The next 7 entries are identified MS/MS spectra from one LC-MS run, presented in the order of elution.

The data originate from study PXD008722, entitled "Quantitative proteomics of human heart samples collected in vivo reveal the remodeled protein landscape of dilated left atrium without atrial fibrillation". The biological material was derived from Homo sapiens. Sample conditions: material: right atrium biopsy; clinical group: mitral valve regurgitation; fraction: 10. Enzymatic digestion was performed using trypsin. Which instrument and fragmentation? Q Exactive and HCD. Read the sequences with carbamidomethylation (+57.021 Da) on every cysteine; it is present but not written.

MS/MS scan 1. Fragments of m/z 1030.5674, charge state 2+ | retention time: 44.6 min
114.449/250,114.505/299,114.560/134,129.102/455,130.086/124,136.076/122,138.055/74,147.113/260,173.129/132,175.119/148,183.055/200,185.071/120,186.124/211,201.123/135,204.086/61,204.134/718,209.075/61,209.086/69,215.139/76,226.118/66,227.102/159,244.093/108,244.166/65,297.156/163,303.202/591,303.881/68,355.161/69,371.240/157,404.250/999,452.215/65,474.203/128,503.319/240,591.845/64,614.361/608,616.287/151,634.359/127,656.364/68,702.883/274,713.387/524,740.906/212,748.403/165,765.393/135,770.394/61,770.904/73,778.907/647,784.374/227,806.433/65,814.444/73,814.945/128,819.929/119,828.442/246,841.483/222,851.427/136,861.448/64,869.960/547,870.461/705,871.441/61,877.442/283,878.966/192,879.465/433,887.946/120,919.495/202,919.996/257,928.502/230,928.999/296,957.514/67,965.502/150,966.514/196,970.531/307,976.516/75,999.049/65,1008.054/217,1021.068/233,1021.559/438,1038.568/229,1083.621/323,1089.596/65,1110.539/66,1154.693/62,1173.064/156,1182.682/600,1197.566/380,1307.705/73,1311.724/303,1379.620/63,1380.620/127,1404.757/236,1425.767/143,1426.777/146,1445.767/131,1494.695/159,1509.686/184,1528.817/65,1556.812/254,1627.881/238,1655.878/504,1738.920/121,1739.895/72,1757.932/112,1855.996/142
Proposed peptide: TLRKDQVELVENMVTVGK as its M+1 isotope (prob. 99%)
Modifications: none | Taxon: Homo sapiens
Labelled peaks: 129.102 [y1-H2O+]; 130.086 [y1-NH3+]; 147.113 [y1+]; 173.129 [internal VT-CO]; 186.124 [y2-H2O+]; 201.123 [internal VT]; 204.134 [y2+]; 215.139 [b2+]; 244.093 [internal DQ]; 303.202 [y3+]; 371.240 [b3+]; 404.250 [y4+]; 474.203 [internal VENM]; 503.319 [y5+]; 591.845 [b10++]; 614.361 [b5+]; 634.359 [y6+]; 656.364 [b11++]; 713.387 [b12++]; 748.403 [y7+]; 770.394 [b13-NH3++]; 778.907 [b13++]; 819.929 [b14-NH3++]; 828.442 [b14++]; 841.483 [b7+]; 869.960 [b15-H2O++]; 870.461 [b15-H2O++ M+1]; 877.442 [y8+]; 878.966 [b15++]; 879.465 [b15++ M+1]; 919.495 [b16-H2O++]; 919.996 [b16-H2O++ M+1]; 928.502 [b16++]; 928.999 [b16++ M+1]; 970.531 [b8+]; 976.516 [y9+]; 1021.068 [precursor-H2O++]; 1021.559 [precursor-NH3++]; 1083.621 [b9+]; 1089.596 [y10+]; 1154.693 [a10+]; 1182.682 [b10+]; 1311.724 [b11+]; 1425.767 [b12+]; 1426.777 [b12+ M+1]; 1445.767 [y13+]; 1528.817 [a13+]; 1556.812 [b13+]; 1627.881 [a14+]; 1655.878 [b14+]; 1738.920 [b15-H2O+]; 1739.895 [b15-NH3+]; 1855.996 [b16+]

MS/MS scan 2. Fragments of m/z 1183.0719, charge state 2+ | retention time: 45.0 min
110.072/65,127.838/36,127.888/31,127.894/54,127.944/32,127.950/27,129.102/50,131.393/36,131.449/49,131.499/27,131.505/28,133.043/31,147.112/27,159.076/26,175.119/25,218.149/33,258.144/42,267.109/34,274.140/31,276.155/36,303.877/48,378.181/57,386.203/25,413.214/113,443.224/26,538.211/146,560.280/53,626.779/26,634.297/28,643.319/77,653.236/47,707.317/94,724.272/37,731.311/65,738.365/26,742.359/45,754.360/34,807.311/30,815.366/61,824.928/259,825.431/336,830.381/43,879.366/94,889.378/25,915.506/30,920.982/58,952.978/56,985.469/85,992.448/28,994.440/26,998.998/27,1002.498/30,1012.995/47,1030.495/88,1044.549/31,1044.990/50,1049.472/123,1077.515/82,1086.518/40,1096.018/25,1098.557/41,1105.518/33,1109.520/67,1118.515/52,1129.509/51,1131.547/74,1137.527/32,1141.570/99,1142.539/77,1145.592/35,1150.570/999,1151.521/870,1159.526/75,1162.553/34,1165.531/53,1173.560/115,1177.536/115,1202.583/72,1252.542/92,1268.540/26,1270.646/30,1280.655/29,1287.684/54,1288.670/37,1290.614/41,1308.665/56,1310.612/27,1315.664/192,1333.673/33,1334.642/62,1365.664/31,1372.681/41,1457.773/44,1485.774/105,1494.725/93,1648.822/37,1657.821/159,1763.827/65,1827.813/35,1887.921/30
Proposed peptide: ALCDRDVTVTAIGIGDM(+15.99)FHEK as its M+1 isotope (prob. 99%)
Modifications: oxidation on M17 | Taxon: Homo sapiens
Labelled peaks: 110.072 [immonium H]; 129.102 [y1-H2O+]; 133.043 [immonium C(cam)]; 147.112 [y1+]; 258.144 [y2-H2O+]; 276.155 [y2+]; 413.214 [y3+]; 560.280 [y4+]; 643.319 [y5-CH4SO+]; 707.317 [y5+]; 731.311 [b6+]; 815.366 [y7-CH4SO+]; 830.381 [b7+]; 879.366 [y7+]; 920.982 [y17-CH4SO++]; 952.978 [y17++]; 985.469 [y9-CH4SO+]; 992.448 [y8+]; 1002.498 [a9+]; 1030.495 [b9+]; 1044.990 [b19++]; 1049.472 [y9+]; 1098.557 [y10-CH4SO+]; 1109.520 [b20++]; 1131.547 [b10+]; 1150.570 [precursor-CH4SO++]; 1162.553 [y10+]; 1173.560 [precursor-H2O++]; 1202.583 [b11+]; 1270.646 [y12-CH4SO+]; 1315.664 [b12+]; 1334.642 [y12+]; 1372.681 [b13+]; 1457.773 [a14+]; 1485.774 [b14+]; 1657.821 [b16+]; 1887.921 [y17-NH3+]

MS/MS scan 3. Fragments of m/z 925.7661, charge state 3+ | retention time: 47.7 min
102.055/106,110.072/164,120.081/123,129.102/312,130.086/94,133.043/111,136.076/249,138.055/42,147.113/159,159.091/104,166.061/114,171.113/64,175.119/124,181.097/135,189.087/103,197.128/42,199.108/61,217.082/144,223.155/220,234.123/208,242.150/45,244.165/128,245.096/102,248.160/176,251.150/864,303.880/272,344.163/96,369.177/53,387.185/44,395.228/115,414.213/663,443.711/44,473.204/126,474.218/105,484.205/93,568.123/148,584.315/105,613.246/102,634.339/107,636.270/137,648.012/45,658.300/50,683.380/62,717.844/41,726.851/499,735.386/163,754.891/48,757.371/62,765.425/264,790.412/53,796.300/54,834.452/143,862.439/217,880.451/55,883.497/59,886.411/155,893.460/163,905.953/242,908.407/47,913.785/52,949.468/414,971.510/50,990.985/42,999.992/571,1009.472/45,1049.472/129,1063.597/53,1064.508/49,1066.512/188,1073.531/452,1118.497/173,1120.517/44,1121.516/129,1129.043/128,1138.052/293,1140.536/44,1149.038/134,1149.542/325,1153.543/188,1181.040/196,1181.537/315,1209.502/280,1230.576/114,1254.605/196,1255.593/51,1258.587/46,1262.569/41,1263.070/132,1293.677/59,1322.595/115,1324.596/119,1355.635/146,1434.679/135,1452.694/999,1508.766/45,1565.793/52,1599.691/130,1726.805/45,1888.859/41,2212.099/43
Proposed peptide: LHYPM(+15.99)VEYCIPTTSGEDVRDFTK as its M+1 isotope (prob. 95%)
Modifications: oxidation on M5 | Taxon: Homo sapiens
Labelled peaks: 102.055 [immonium E]; 110.072 [immonium H]; 120.081 [immonium F]; 129.102 [y1-H2O+]; 130.086 [y1-NH3+]; 133.043 [immonium C(cam)]; 136.076 [immonium Y]; 147.113 [y1+]; 171.113 [internal PT-CO]; 181.097 [internal PT-H2O]; 189.087 [internal TS]; 199.108 [internal PT]; 223.155 [a2+]; 245.096 [internal PM(+15.99)]; 248.160 [y2+]; 251.150 [b2+]; 344.163 [internal PM(+15.99)V]; 387.185 [internal PTTS]; 395.228 [y3+]; 414.213 [b3+]; 443.711 [b7++]; 473.204 [internal PM(+15.99)VE]; 636.270 [internal PM(+15.99)VEY]; 658.300 [b5+]; 717.844 [y13-H2O++]; 726.851 [y13++]; 757.371 [b6+]; 765.425 [y6+]; 796.300 [internal PM(+15.99)VEYC]; 862.439 [y7-H2O+]; 880.451 [y7+]; 886.411 [b7+]; 1049.472 [b8+]; 1066.512 [y9+]; 1149.038 [y20-CH4SO++]; 1149.542 [y20-CH4SO++ M+1]; 1153.543 [y10+]; 1181.040 [y20++]; 1181.537 [b20-H2O++]; 1209.502 [b9+]; 1230.576 [y21-CH4SO++]; 1254.605 [y11+]; 1258.587 [b10-CH4SO+]; 1262.569 [y21++]; 1263.070 [y21++ M+1]; 1322.595 [b10+]; 1355.635 [y12+]; 1434.679 [y13-H2O+]; 1452.694 [y13+]; 1565.793 [y14+]; 1888.859 [y16+]

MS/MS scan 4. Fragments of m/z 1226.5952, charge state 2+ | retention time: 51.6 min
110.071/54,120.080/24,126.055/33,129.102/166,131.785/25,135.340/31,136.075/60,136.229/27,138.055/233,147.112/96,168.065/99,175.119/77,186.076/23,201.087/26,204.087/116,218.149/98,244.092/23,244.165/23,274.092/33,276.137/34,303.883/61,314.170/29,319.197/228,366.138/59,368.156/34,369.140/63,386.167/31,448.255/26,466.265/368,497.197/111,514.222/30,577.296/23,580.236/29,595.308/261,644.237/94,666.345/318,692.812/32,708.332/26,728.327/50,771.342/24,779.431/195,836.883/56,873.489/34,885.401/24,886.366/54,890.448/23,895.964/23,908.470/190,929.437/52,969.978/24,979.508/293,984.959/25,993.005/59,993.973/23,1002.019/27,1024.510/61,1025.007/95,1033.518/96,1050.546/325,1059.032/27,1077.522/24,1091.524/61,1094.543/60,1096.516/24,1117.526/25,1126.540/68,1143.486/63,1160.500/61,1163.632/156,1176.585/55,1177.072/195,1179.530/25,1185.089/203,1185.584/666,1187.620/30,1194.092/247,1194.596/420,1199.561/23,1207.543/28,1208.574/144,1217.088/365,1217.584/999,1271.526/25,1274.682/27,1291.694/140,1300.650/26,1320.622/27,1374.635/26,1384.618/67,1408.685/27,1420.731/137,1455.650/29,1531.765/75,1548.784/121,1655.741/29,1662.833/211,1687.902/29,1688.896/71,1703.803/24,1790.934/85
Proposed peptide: QAADQM(+15.99)KNQEQLAAELAEFTAK as its M+1 isotope (prob. 99%)
Modifications: oxidation on M6 | Taxon: Homo sapiens
Labelled peaks: 120.080 [immonium F]; 129.102 [y1-H2O+]; 147.112 [y1+]; 201.087 [internal AE]; 218.149 [y2+]; 244.092 [internal DQ]; 276.137 [internal M(+15.99)K]; 314.170 [internal AEL]; 319.197 [y3+]; 368.156 [b4-H2O+]; 369.140 [b4-NH3+]; 386.167 [b4+]; 448.255 [y4-H2O+]; 466.265 [y4+]; 497.197 [b5-NH3+]; 514.222 [b5+]; 577.296 [y5-H2O+]; 595.308 [y5+]; 644.237 [b6-NH3+]; 666.345 [y6+]; 692.812 [b12-NH3++]; 728.327 [b13-NH3++]; 771.342 [b7-H2O+]; 779.431 [y7+]; 836.883 [b15++]; 886.366 [b8-NH3+]; 895.964 [y16++]; 908.470 [y8+]; 979.508 [y9+]; 984.959 [b18-NH3++]; 1024.510 [y18-H2O++]; 1025.007 [y18-NH3++]; 1033.518 [y18++]; 1050.546 [y10+]; 1094.543 [y20-CH4SO++]; 1117.526 [b20++]; 1126.540 [y20++]; 1160.500 [b10+]; 1163.632 [y11+]; 1194.092 [precursor-CH4SO++]; 1194.596 [precursor-CH4SO++ M+1]; 1217.088 [precursor-H2O++]; 1217.584 [precursor-NH3++]; 1271.526 [b11-NH3+]; 1291.694 [y12+]; 1384.618 [b12-NH3+]; 1408.685 [b13-CH4SO+]; 1420.731 [y13+]; 1455.650 [b13-NH3+]; 1531.765 [y14-NH3+]; 1548.784 [y14+]; 1655.741 [b15-NH3+]; 1662.833 [y15+]; 1790.934 [y16+]

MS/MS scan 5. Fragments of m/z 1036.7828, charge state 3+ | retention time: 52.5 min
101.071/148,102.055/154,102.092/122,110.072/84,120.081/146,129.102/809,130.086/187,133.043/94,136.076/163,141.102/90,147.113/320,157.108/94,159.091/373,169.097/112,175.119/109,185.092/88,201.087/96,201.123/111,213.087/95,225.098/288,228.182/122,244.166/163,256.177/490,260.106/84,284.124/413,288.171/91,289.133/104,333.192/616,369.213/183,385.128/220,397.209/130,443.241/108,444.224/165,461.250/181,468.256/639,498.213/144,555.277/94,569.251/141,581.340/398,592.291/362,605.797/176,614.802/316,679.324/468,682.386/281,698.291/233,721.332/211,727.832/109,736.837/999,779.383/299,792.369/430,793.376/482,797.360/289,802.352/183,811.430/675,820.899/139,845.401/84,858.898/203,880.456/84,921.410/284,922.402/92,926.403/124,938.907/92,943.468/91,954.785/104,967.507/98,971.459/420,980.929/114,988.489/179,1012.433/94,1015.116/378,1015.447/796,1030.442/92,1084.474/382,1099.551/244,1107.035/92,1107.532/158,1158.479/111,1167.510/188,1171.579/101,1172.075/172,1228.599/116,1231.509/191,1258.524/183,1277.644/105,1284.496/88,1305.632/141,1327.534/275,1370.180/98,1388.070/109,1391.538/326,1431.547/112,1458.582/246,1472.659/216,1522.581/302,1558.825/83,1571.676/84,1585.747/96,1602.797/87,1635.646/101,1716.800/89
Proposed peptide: RVPDITECKEEDIMCM(+15.99)YEAEMQWK as its M+1 isotope (prob. 99%)
Modifications: oxidation on M16 | Taxon: Homo sapiens
Labelled peaks: 101.071 [immonium Q]; 102.055 [immonium E]; 120.081 [b2-NH3++]; 129.102 [y1-H2O+]; 130.086 [y1-NH3+]; 133.043 [immonium C(cam)]; 136.076 [immonium Y]; 147.113 [y1+]; 159.091 [immonium W]; 185.092 [internal PD-CO]; 201.087 [internal EA]; 213.087 [internal PD]; 228.182 [a2+]; 256.177 [b2+]; 260.106 [internal MQ]; 289.133 [internal CK]; 333.192 [y2+]; 397.209 [b7-H2O++]; 443.241 [y3-H2O+]; 444.224 [y3-NH3+]; 461.250 [y3+]; 468.256 [b4+]; 581.340 [b5+]; 592.291 [y4+]; 605.797 [b10-H2O++]; 614.802 [b10++]; 679.324 [b11++]; 682.386 [b6+]; 721.332 [y5+]; 727.832 [b12-H2O++]; 736.837 [b12++]; 792.369 [y6+]; 793.376 [b13++]; 811.430 [b7+]; 858.898 [b14++]; 921.410 [y7+]; 938.907 [b15++]; 943.468 [a8+]; 971.459 [b8+]; 1012.433 [b16++]; 1015.116 [precursor-CH4SO+++]; 1015.447 [precursor-CH4SO+++ M+1]; 1030.442 [precursor-H2O+++]; 1084.474 [y8+]; 1099.551 [b9+]; 1158.479 [b18++]; 1167.510 [y9-CH4SO+]; 1228.599 [b10+]; 1231.509 [y9+]; 1258.524 [b20++]; 1327.534 [y10-CH4SO+]; 1388.070 [b22++]; 1391.538 [y10+]; 1458.582 [y11-CH4SO+]; 1472.659 [b12+]; 1522.581 [y11+]; 1571.676 [y12-CH4SO+]; 1585.747 [b13+]; 1716.800 [b14+]

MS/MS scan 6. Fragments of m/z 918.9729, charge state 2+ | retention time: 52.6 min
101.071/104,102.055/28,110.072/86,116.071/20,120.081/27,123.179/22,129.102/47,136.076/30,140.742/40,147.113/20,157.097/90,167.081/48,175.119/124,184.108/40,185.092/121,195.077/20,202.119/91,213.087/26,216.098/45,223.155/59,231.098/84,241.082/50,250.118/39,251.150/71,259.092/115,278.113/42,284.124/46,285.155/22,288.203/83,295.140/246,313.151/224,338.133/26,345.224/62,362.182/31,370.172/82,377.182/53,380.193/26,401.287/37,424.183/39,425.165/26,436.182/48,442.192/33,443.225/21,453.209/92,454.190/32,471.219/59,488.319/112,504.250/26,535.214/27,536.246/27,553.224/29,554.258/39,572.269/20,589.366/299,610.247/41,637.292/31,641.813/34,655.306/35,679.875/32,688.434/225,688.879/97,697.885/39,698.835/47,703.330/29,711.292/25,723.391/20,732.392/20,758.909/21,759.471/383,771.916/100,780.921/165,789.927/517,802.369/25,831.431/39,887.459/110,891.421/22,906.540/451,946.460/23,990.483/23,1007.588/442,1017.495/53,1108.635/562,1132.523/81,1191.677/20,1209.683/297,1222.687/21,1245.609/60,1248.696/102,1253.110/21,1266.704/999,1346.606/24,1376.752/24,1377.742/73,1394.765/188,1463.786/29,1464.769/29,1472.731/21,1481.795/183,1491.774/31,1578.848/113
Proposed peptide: Q(+0.98)EPSQGTTTFAVTSILR (prob. 95%)
Modifications: deamidation on Q1 | Precursor mass error: +2.6 ppm | Taxon: Homo sapiens
Labelled peaks: 101.071 [immonium Q]; 102.055 [a1+]; 120.081 [immonium F]; 157.097 [internal PS-CO]; 167.081 [internal PS-H2O]; 175.119 [y1+]; 185.092 [internal PS]; 216.098 [internal SQ]; 231.098 [a2+]; 241.082 [b2-H2O+]; 259.092 [b2+]; 288.203 [y2+]; 295.140 [internal PSQ-H2O]; 313.151 [internal PSQ]; 338.133 [b3-H2O+]; 370.172 [internal PSQG]; 401.287 [y3+]; 425.165 [b4-H2O+]; 442.192 [internal EPSQ]; 471.219 [internal PSQGT]; 488.319 [y4+]; 553.224 [b5-H2O+]; 572.269 [internal PSQGTT]; 589.366 [y5+]; 610.247 [b6-H2O+]; 688.434 [y6+]; 688.879 [y13-H2O++]; 697.885 [y13++]; 711.292 [b7-H2O+]; 732.392 [y14-H2O++]; 759.471 [y7+]; 780.921 [y15-H2O++]; 789.927 [y15++]; 906.540 [y8+]; 1007.588 [y9+]; 1108.635 [y10+]; 1191.677 [y11-H2O+]; 1209.683 [y11+]; 1248.696 [y12-H2O+]; 1266.704 [y12+]; 1376.752 [y13-H2O+]; 1377.742 [y13-NH3+]; 1394.765 [y13+]; 1463.786 [y14-H2O+]; 1464.769 [y14-NH3+]; 1481.795 [y14+]; 1578.848 [y15+]

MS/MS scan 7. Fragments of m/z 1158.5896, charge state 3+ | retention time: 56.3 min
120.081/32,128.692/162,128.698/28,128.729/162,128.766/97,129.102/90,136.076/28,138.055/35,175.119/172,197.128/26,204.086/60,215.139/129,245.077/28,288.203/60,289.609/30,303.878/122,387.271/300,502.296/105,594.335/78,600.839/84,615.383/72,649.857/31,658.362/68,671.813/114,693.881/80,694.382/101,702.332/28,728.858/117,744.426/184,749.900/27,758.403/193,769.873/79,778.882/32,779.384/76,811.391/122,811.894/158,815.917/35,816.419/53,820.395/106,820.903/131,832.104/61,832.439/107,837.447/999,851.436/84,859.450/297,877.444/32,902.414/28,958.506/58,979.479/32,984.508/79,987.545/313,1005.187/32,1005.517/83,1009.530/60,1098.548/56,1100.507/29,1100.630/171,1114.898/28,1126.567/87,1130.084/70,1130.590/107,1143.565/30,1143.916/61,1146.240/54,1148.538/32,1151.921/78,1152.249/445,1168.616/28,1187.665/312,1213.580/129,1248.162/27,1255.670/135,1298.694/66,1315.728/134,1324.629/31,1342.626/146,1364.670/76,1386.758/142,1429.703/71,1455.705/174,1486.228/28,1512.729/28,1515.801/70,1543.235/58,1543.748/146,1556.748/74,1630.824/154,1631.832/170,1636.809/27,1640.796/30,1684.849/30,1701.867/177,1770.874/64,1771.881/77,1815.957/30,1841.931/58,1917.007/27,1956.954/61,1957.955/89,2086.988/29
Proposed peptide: EISELRQQNDELTTLADEAQSLKDEIDVLR as its M+2 isotope (prob. 99%)
Modifications: none | Taxon: Homo sapiens
Labelled peaks: 175.119 [y1+]; 215.139 [a2+]; 245.077 [internal DE]; 288.203 [y2+]; 387.271 [y3+]; 502.296 [y4+]; 594.335 [y10++]; 615.383 [y5+]; 649.857 [y11-NH3++]; 658.362 [y11++]; 671.813 [b11++]; 693.881 [y12++]; 694.382 [y12++ M+1]; 744.426 [y6+]; 749.900 [y13-NH3++]; 758.403 [y13++]; 769.873 [b13-H2O++]; 778.882 [b13++]; 779.384 [b13++ M+1]; 815.917 [y14++]; 816.419 [y14++ M+1]; 820.395 [b14-H2O++]; 820.903 [b14-H2O++ M+1]; 851.436 [y15++]; 859.450 [y7+]; 877.444 [b15-NH3++]; 958.506 [y17++]; 984.508 [b8+]; 987.545 [y8+]; 1098.548 [b9+]; 1100.630 [y9+]; 1114.898 [y29+++]; 1130.084 [y20++]; 1130.590 [y20++ M+1]; 1151.921 [precursor-H2O+++]; 1152.249 [precursor-NH3+++]; 1187.665 [y10+]; 1213.580 [b10+]; 1298.694 [y11-NH3+]; 1315.728 [y11+]; 1342.626 [b11+]; 1364.670 [b24++]; 1386.758 [y12+]; 1455.705 [b12+]; 1515.801 [y13+]; 1543.235 [b27++]; 1543.748 [b27++ M+1]; 1556.748 [b13+]; 1630.824 [y14+]; 1631.832 [y14+ M+1]; 1684.849 [y15-NH3+]; 1701.867 [y15+]; 1770.874 [b15+]; 1771.881 [b15+ M+1]; 1841.931 [b16+]; 1956.954 [b17+]; 1957.955 [b17+ M+1]